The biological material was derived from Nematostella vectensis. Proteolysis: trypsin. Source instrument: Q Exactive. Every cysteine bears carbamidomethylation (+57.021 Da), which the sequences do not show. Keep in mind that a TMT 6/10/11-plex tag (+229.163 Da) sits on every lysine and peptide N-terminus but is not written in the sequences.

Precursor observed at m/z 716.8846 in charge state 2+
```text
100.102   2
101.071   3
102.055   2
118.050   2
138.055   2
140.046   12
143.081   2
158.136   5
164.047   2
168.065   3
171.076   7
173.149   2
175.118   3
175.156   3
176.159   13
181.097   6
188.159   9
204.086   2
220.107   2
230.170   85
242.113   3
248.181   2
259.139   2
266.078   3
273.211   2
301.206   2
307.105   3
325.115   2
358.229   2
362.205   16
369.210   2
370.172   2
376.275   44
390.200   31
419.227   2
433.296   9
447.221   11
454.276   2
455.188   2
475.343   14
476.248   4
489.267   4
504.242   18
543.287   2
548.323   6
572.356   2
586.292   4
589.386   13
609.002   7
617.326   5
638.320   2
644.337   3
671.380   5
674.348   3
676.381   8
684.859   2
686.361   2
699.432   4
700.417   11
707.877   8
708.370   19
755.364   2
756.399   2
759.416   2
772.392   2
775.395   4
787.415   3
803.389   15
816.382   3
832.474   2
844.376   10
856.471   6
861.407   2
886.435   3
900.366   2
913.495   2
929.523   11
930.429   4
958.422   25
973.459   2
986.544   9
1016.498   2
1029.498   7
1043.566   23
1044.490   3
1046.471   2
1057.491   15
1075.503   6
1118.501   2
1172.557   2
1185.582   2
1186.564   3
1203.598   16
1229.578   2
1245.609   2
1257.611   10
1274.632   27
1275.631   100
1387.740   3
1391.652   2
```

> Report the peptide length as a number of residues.
A total of 9 residues.

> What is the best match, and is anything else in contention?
{"CGGPDQNVK": 0.99}

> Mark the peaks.
immonium Q: 101.07
tag ion: 230.17
a1: 362.21
y1: 376.28
b1: 390.20
a2: 419.23
b2: 447.22
int. PDQN: 455.19
y2: 475.34
a3: 476.25
b3: 504.24
y3-NH3: 572.36
y3: 589.39
y4-H2O: 699.43
y4-NH3: 700.42
parent-H2O 2+: 707.88
parent-NH3 2+: 708.37
a6: 816.38
y5: 832.47
b6: 844.38
y6: 929.52
a7: 930.43
b7: 958.42
y7: 986.54
a8: 1029.50
y8: 1043.57
b8: 1057.49

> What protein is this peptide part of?
U1 small nuclear ribonucleoprotein 70 kDa (NEMVEDRAFT_v1g118365, A7SHB5), residues 201 to 209.

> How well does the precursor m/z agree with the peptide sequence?
A theoretical m/z of 716.8846 puts the error at 0.0 ppm.